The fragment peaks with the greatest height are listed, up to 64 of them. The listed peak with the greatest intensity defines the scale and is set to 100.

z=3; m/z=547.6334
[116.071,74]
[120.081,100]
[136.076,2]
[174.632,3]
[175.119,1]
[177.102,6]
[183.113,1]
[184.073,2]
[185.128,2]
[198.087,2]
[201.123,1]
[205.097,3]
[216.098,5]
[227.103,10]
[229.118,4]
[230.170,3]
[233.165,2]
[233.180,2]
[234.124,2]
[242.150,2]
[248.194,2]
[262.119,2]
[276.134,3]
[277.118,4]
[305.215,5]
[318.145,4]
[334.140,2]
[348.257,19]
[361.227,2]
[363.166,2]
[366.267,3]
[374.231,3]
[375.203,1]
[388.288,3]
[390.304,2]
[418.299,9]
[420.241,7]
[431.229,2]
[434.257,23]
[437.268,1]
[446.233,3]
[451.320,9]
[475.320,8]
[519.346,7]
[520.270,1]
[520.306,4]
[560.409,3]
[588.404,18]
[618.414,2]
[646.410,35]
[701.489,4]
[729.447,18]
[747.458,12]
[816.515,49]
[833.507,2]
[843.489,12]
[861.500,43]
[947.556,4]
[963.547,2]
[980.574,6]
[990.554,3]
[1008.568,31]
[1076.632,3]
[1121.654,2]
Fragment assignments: y1 +P 116.071, b1 +(tmtpro)-E 434.257, b3 +IV 646.410, b4 +T 747.458, b5 +N 861.500, b6 +F 1008.568, b7 +L 1121.654, y2-H2O 227.103, b4-H2O 729.447, b5-H2O 843.489, b6-H2O 990.554, a2 519.346, a3 618.414, a5 833.507, a6 980.574, internal GF-CO 177.102, internal VT-H2O 183.113, internal LA 185.128, internal TN-H2O 198.087, internal VT 201.123, internal GF 205.097, internal TN 216.098, internal NF-CO 234.124, internal LAG 242.150, internal NF 262.119, internal AGF 276.134, internal FE 277.118, internal GFE 334.140, internal TNF 363.166, internal NFL 375.203, Imm-F 120.081, tag ion 305.215
Potential peptides:
* (tmtpro)-EIVTNFLAGFEP (0.99)
Modifications: a TMTpro tag on the N-terminus
Chemical formula: C71[13C]7H118N14[15N]2O22
Precursor mass error: +0.1 ppm
Bond coverage: 7 of 11
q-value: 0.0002
Residues the ladder does not order: I2-V3, A8-E11

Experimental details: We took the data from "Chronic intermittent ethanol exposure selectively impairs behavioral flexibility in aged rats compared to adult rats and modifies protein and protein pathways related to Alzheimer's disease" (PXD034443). The sample comes from Rattus norvegicus. Protein cleavage by trypsin. Instrument = Q Exactive HF.